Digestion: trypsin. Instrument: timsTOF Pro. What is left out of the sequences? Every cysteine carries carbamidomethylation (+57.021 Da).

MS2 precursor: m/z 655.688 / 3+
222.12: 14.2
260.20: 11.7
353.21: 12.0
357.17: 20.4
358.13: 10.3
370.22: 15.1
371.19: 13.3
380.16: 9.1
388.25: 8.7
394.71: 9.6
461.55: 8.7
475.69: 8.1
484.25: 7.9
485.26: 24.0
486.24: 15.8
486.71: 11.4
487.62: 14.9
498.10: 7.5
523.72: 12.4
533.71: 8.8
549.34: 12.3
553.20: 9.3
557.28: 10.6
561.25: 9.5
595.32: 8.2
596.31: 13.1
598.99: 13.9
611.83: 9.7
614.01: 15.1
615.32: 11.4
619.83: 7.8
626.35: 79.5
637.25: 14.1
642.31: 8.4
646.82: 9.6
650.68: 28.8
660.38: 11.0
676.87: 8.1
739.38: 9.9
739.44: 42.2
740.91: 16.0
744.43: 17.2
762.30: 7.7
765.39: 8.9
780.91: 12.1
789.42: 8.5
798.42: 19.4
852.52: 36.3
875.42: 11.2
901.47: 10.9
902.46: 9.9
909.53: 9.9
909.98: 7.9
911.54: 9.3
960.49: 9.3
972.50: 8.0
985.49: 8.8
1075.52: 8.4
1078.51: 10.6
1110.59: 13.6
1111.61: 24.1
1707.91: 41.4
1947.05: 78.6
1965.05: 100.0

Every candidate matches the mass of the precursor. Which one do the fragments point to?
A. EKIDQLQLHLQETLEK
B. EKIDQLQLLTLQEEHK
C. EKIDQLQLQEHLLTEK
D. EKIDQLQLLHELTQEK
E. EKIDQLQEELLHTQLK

Which one? E, EKIDQLQEELLHTQLK. Matched b and y fragment ions: 3 for A, 3 for B, 3 for C, 3 for D and 10 for E.

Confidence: 0.99
Peak labels: 260.20: y_2, 353.21: b_3-H2O, 357.17: internal IDQ, 370.22: y_6++, 371.19: internal LQE, 388.25: y_3, 484.25: b_8-NH3++, 485.26: internal KIDQ, 557.28: b_9++, 596.31: b_5-H2O, 619.83: y_10++, 626.35: y_5, 739.44: y_6, 780.91: b_13-NH3++, 789.42: b_13++, 852.52: y_7, 901.47: b_15-NH3++, 909.98: b_15++, 1110.59: y_9, 1707.91: y_14, 1965.05: prec